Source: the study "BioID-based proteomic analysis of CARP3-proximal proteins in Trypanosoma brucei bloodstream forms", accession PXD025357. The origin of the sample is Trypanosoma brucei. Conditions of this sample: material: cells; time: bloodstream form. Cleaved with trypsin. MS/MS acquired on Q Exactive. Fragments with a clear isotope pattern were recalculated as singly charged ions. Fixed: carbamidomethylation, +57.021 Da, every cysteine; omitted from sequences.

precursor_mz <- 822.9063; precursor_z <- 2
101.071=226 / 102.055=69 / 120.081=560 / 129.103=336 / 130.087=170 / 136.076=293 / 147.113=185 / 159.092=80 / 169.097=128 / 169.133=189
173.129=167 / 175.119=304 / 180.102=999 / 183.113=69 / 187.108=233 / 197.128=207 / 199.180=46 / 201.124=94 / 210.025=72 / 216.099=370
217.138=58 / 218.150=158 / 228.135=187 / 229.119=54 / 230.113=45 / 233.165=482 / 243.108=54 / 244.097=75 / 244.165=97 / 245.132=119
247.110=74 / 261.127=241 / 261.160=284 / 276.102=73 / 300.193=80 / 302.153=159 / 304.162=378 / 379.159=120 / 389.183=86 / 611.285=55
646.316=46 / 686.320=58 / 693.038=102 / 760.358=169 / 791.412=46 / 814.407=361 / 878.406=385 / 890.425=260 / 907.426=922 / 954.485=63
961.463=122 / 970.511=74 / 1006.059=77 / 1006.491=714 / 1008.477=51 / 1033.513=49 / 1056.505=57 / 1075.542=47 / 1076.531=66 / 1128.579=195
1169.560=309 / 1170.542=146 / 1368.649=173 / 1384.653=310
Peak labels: imm(Q) 101.071; imm(E) 102.055; imm(F) 120.081; imm(Y) 136.076; y1 175.119; SQ internal 216.099; QV internal 228.135; a2 233.165; NQ internal 243.108; b2 261.160; y2 304.162; SQY internal 379.159; y5 646.316; y6 760.358; y7 907.426; y8 1006.491; y9 1169.560; y11 1384.653
Likeliest peptide: LFSQYVFNQVDER
Assignment confidence: almost certain
Chemical formula: C75H109N19O23; Calculated mass: 1643.7944 Da; Precursor mass error: +2.2 ppm; Matched intensity: 46%; Bond coverage: 8 of 12; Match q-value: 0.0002; Source protein: Pab1p-dependent poly(A) ribonuclease subunit, putative (Tb11.01.5540, Q382E0); Residues: 422-434; Taxon: Trypanosoma brucei; Neutral mass: 1643.798 Da; Residues the ladder does not order: L1-F2, S3-Q4, Q9-D11